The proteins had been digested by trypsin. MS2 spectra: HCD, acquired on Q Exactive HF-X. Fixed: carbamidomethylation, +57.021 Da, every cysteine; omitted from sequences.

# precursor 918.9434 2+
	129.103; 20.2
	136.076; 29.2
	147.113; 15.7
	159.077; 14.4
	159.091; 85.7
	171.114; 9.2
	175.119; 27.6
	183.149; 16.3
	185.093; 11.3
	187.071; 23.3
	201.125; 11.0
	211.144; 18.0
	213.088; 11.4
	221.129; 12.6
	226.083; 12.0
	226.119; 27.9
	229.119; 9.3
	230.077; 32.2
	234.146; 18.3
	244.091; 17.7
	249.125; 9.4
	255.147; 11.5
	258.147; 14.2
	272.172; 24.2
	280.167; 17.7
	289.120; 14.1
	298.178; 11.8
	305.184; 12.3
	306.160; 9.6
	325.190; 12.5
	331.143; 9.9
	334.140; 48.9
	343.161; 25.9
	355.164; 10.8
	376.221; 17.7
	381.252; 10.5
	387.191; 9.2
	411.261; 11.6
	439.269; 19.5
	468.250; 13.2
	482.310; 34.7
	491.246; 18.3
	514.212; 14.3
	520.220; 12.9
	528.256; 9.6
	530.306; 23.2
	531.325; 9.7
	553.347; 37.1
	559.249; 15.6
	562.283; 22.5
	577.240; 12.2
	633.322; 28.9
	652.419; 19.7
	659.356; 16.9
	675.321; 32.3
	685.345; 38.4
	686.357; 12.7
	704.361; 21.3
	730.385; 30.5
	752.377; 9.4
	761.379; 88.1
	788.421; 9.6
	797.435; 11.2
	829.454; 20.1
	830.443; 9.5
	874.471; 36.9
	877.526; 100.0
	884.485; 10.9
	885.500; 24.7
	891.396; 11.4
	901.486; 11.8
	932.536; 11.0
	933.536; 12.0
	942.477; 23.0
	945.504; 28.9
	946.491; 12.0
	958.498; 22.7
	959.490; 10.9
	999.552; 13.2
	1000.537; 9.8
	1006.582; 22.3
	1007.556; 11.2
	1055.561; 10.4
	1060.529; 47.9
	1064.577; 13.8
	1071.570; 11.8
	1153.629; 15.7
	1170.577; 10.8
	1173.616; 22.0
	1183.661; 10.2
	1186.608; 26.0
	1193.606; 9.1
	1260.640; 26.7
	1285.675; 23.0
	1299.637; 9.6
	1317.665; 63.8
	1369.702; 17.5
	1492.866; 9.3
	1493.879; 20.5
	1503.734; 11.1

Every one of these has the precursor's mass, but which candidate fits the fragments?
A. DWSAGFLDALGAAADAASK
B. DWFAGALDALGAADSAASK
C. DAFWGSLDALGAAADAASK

Candidate C: DAFWGSLDALGAAADAASK. Matching b and y ions: 13 for A, 9 for B and 21 for C.

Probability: 99%
Interpreted peaks:
- y9, 761.379
- imm(W), 159.091
- y15, 1317.665
- b3, 334.140
- y12, 1060.529
- y10, 874.471
- y7, 633.322
- y11, 945.504
- y14, 1260.640
- b2, 187.071
- y6, 562.283
- y13, 1173.616
- y8, 704.361
- y1-H2O, 129.103
- y2, 234.146
- y5, 491.246
- y4, 376.221
- y1, 147.113
- a2, 159.077
- internal GSL, 258.147
- b4, 520.220
- y8-H2O, 686.357
- y3, 305.184
- b5, 577.240
- y16, 1503.734
- internal WGS, 331.143
- y15-H2O, 1299.637
- y16²⁺, 752.377
Another precursor seems to contribute: STPSIISALDPDSVDTFEPQVAPLPR/3 at m/z 918.14, with y1 175.119, y2 272.172, y4 482.310, y5 553.347, y6 652.419, y8 877.526